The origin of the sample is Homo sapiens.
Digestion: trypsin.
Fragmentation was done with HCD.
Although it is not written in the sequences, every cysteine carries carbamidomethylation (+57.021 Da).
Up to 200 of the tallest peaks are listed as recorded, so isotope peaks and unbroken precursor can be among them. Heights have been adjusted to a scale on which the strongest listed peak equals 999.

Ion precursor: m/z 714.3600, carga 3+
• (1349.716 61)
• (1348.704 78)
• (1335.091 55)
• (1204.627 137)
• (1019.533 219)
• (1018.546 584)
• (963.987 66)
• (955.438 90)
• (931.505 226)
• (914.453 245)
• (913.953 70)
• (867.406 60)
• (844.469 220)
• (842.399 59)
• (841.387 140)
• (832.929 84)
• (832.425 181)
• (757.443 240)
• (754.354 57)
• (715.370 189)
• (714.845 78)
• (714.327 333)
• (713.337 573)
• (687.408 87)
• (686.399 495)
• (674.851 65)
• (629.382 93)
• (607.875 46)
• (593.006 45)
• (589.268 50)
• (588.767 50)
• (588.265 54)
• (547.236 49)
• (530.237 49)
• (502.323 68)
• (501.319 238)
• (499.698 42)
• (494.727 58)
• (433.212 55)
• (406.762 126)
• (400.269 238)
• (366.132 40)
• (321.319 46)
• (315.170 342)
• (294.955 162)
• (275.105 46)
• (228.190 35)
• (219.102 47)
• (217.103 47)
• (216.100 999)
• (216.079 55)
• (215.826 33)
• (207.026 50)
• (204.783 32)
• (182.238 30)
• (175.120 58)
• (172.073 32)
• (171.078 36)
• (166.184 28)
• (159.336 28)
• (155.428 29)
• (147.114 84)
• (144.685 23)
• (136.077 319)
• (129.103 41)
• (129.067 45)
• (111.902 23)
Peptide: TNVYSDLGSSVSSSAGQTPRK - secure
Modified residues: none
Explained intensity: 59%
Cleavages seen: 14 of 20
Protein: Rab11 family-interacting protein 4 (RAB11FIP4, Q86YS3)
Location: 240-260
Ions assigned: 147.114 [y1], 400.269 [y3], 501.319 [y4], 629.382 [y5], 686.399 [y6], 757.443 [y7], 844.469 [y8], 931.505 [y9], 1018.546 [y10], 1204.627 [y12], 1348.704 [y14], 674.851 [y14²⁺], 832.425 [y17²⁺], 913.953 [y18²⁺], 216.100 [b2], 315.170 [b3], 129.103 [y1-H2O], 129.067 [internal AG], 366.132 [internal YSD], 136.077 [immonium Y], 217.103 [b2+i], 502.323 [y4+i], 687.408 [y6+i], 832.929 [y17²⁺+i], 1349.716 [y14+i]